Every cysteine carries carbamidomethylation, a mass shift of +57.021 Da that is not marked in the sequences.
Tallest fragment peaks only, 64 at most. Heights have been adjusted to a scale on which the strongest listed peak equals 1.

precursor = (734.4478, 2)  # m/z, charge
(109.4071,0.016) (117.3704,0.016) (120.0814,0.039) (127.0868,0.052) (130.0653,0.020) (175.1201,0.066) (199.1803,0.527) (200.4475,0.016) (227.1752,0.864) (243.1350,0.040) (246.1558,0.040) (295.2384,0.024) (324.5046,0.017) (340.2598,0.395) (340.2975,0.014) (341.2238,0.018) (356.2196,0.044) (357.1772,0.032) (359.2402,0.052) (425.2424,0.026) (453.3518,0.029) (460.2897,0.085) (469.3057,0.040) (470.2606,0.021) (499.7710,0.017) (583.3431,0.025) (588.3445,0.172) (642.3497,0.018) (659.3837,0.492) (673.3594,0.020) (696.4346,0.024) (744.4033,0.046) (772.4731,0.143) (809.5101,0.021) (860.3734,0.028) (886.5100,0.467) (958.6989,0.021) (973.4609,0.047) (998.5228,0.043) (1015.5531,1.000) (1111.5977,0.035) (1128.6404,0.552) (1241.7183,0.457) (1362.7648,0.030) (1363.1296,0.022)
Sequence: ILLIENLAQTLAR
Estimated confidence: very strong
Mods: none
Molecular formula: C66H118N18O19
Calculated mass: 1466.8821 Da
Error: -0.7 ppm
Share of listed intensity explained: 92%
Cleavages seen: 11 of 12
Taxon: Pseudomonas aeruginosa
Neutral mass: 1466.881 Da
Labelled peaks: {"175.1201": "y1", "246.1558": "y2", "359.2402": "y3", "460.2897": "y4", "588.3445": "y5", "659.3837": "y6", "772.4731": "y7", "886.5100": "y8", "1015.5531": "y9", "1128.6404": "y10", "1241.7183": "y11", "227.1752": "b2", "340.2598": "b3", "453.3518": "b4", "696.4346": "b6", "809.5101": "b7", "642.3497": "y6-NH3", "998.5228": "y9-NH3", "499.7710": "y9-NH3(2+)", "1111.5977": "y10-NH3", "199.1803": "a2", "243.1350": "internal IE", "356.2196": "internal LIE", "357.1772": "internal IEN", "469.3057": "internal LLIE", "470.2606": "internal LIEN"}

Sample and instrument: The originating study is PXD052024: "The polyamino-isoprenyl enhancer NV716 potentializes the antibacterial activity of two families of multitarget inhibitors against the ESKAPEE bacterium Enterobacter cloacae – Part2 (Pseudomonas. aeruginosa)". The sample under study is from Pseudomonas aeruginosa BWHPSA046. Sample details: strain: PAO1; material: total cell lysate; extract: streptavidin enrichment of desthiobiotin-clicked proteins. Proteolytic enzyme: trypsin. Instrument: Q Exactive Plus. Peaks come from MaxQuant's processed lists, in which most multiply charged fragments are given as 1+.